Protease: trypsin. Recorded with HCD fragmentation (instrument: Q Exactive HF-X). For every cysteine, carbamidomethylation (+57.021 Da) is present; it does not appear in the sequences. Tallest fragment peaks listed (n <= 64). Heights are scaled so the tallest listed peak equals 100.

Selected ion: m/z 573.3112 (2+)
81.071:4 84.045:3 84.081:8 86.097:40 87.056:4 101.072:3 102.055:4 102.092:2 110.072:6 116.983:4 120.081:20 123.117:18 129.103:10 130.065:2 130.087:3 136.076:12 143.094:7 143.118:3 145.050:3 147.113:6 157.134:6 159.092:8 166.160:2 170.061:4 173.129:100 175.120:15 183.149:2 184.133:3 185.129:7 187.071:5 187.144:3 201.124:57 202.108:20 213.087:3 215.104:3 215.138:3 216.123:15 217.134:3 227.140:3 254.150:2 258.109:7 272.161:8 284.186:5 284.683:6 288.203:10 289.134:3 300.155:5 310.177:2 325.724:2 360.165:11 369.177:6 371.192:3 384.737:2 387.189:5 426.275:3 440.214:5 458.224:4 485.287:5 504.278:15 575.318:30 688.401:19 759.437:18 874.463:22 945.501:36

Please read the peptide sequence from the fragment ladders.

In neutral form, the 2+ precursor at m/z 573.3112 has a mass of 1144.608 Da.

y series, C-terminal residue first, counted from water plus a proton (19.018):
y1 175.120: +156.102 = R
y2 288.203: +113.083 = L/I
y4 504.278: +216.075 = possibly D + T, or E + S
y5 575.318: +71.040 = A
y6 688.401: +113.083 = L/I
y7 759.437: +71.036 = A
y8 874.463: +115.026 = D
y9 945.501: +71.038 = A
Beyond the last y ion, up to the whole peptide (MH+): 200.11 = possibly L/I + S, or T + V

Reading the b ions from the N-terminus, with a proton (1.007) as the start:
b2 201.124: +200.117 = possibly L/I + S, or T + V
b3 272.161: +71.037 = A
b4 387.189: +115.028 = D
b5 458.224: +71.035 = A

These steps get as far as [200.117 Da]ADALA[216.075 Da]LR, leaving the gaps open. Read L as L or I.

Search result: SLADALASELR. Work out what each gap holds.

200.117 Da is SL, whose residues add up to 200.116.
216.075 Da is SE, whose residues add up to 216.075.
The peptide's calculated mass is 1144.609 Da.

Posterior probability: 0.99
Peak labels:
  84.05 imm. E-H2O
  86.10 imm. L/I
  102.06 imm. E
  157.13 LA-CO internal
  173.13 a_2
  175.12 y_1
  185.13 LA internal
  187.07 AD internal
  201.12 b_2
  254.15 b_3-H2O
  258.11 ADA internal
  272.16 b_3
  288.20 y_2
  300.16 LAD internal
  369.18 b_4-H2O
  371.19 LADA internal
  387.19 b_4
  440.21 b_5-H2O
  458.22 b_5
  504.28 y_4
  575.32 y_5
  688.40 y_6
  759.44 y_7
  874.46 y_8
  945.50 y_9